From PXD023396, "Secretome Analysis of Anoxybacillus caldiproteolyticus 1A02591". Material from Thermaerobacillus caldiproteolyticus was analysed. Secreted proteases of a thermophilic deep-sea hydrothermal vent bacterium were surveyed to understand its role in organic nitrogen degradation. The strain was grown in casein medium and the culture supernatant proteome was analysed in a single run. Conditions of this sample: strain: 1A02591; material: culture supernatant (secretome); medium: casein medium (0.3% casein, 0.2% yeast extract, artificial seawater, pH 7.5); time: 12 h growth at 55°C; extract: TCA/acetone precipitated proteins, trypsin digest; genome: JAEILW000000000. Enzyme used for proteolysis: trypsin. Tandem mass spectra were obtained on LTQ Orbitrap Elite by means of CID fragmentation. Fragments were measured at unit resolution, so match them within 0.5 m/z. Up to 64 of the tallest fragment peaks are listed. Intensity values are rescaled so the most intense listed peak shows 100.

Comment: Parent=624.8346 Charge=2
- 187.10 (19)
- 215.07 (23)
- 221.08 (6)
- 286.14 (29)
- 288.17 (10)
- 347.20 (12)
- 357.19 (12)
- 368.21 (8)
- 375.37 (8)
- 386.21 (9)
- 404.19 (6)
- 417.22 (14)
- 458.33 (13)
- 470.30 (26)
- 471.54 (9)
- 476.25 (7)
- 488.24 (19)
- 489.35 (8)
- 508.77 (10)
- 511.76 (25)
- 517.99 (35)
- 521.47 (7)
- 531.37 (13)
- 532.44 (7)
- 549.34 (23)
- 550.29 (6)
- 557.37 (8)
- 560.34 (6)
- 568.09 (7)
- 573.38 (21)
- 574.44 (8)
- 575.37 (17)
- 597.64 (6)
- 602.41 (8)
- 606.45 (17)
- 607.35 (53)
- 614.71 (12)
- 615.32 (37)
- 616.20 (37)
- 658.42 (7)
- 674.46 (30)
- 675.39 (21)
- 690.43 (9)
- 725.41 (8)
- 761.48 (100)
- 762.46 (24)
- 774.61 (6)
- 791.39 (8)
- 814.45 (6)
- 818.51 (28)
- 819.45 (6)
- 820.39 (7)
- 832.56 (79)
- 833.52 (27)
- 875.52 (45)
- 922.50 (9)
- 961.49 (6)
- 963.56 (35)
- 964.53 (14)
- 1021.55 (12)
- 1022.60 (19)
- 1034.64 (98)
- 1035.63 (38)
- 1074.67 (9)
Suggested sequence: TIAMASTDGLIR
How sure: very high, 99%
Modified residues: none
Formula: C52H93N15O18S
Intensity explained: 58%
Backbone bonds with an ion: 9 of 11
Protein: ATP synthase subunit beta (atpD, A0A7V9Z5L1)
Location: 61-72
Species: Thermaerobacillus caldiproteolyticus
Observed mass: 1247.655 Da
Fragment annotation: 187.10 a2, 215.07 b2, 286.14 b3, 288.17 y2, 417.22 b4, 458.33 y4, 470.30 b5-H2O, 488.24 b5, 489.35 b5 isotope, 517.99 y10 2+, 557.37 b6-H2O, 573.38 y5, 575.37 b6, 658.42 b7-H2O, 674.46 y6, 761.48 y7, 762.46 y7 isotope, 791.39 b8, 814.45 y8-H2O, 820.39 a9, 832.56 y8, 833.52 y8 isotope, 961.49 b10, 963.56 y9, 964.53 y9 isotope, 1034.64 y10, 1035.63 y10 isotope, 1074.67 b11